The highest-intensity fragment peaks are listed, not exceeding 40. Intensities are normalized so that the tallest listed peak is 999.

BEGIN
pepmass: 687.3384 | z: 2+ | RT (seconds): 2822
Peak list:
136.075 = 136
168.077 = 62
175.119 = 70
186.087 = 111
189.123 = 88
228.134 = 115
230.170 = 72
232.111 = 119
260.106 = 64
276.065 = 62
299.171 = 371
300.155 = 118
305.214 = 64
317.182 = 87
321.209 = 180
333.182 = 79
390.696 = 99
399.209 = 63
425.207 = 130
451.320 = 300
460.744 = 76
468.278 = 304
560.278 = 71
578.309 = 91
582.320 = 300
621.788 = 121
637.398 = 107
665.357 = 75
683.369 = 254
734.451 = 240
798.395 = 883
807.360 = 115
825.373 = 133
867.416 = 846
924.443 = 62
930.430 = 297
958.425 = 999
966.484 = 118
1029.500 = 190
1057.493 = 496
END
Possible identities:
1. [TMTpro]-YNTDC[Carbamidomethyl]VQGL, probability 0.99
Modifications: a TMTpro tag on the N-terminus and carbamidomethylation on C5
Calculated mass: 1372.6618 Da
Intensity explained: 63%
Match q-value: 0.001
Source protein: Sodium/potassium-transporting ATPase subunit alpha-3 (Atp1a3, Q6PIC6)
Position in protein: 45-53
Species: Mus musculus
Ions assigned: b5 at 958.425, b4 at 798.395, b6 at 1057.493, y3-H2O at 299.171, b1 at 468.278, b2 at 582.320, a5 at 930.430, b3 at 683.369, a6 at 1029.500, immonium Y at 136.075, int C[Carbamidomethyl]V-CO at 232.111, y3-NH3 at 300.155, int VQ at 228.134, int QG at 186.087, y2 at 189.123, y3 at 317.182, b3-H2O at 665.357, int C[Carbamidomethyl]V at 260.106, cleaved tag at 305.214, int DC[Carbamidomethyl] at 276.065

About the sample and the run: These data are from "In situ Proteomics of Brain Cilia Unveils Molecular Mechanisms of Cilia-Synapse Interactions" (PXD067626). Sample from Mus musculus. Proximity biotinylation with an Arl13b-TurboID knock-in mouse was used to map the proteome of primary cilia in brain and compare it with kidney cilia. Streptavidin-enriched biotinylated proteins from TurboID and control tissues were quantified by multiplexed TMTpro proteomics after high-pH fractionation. Recorded for this sample: extract: streptavidin-enriched biotinylated proteins; fraction: fraction 3. Digestion protease: trypsin. Note that fragmentation was by HCD.